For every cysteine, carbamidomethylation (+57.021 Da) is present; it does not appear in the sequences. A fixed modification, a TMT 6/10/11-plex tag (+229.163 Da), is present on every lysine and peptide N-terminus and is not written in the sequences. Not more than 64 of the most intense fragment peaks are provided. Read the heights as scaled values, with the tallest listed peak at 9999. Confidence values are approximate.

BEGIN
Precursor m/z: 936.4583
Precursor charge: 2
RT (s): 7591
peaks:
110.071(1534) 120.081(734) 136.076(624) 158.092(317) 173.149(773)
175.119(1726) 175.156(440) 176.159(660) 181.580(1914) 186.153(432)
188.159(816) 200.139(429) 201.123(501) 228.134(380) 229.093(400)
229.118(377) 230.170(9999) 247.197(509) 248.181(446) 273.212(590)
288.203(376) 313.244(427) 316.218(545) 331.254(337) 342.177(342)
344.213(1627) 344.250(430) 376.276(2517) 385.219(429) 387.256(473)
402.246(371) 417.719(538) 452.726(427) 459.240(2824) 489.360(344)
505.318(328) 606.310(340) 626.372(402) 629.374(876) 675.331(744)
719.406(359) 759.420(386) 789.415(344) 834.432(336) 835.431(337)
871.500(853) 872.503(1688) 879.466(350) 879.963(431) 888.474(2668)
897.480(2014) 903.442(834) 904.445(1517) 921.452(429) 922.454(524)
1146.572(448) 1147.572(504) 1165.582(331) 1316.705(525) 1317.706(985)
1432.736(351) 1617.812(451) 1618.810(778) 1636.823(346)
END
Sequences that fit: {"NDFS(ph)IDIELNNIR": 0.99}
Theoretical neutral mass: 1870.9029 Da
Precursor error: -0.5 ppm
Intensity explained: 41%
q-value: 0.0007
Protein match: Protein phosphatase PPM12, putative (PF3D7_0704800, Q8IC22)
Protein's organism: Plasmodium falciparum
Precursor neutral mass: 1870.902 Da
Residues the ladder does not order: S4-D6, I7-E8, L9-N10
Identified fragments: 175.119 is y_1; 288.203 is y_2; 402.246 is y_3; 629.374 is y_5; 871.500 is y_7; 344.213 is b_1; 459.240 is b_2; 606.310 is b_3; 158.092 is y_1-NH3; 385.219 is y_3-NH3; 675.331 is b_4-H3PO4; 903.442 is b_6-H3PO4; 316.218 is a_1; 342.177 is internal-LNN; 120.081 is Imm-F; 230.170 is intact tag

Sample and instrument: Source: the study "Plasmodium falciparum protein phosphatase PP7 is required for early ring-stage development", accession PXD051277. Source organism: Plasmodium falciparum 3D7. The study examines the role of the calcium-dependent phosphatase PP7 in asexual blood-stage Plasmodium falciparum using a rapamycin-inducible DiCre gene disruption line. Schizonts from vehicle (DMSO) and rapamycin-treated PP7-HA:loxP parasites (five replicates each) were pooled into one TMT10plex set for phosphoproteomics, so each run mixes both conditions. Recorded for this sample: strain: 3D7 DiCre PP7-HA:loxP; material: schizonts (saponin-lysed parasite pellet); medium: RPMI 1640 with Albumax II in human erythrocytes; extract: SMOAC phosphopeptide enrichment, basic reversed-phase fractionation; tmt channels: vehicle (DMSO) vs rapamycin-induced PP7 disruption, 5 each; fraction: fraction 4. Enzyme: trypsin. Mass spectrometer Orbitrap Eclipse, fragmentation HCD.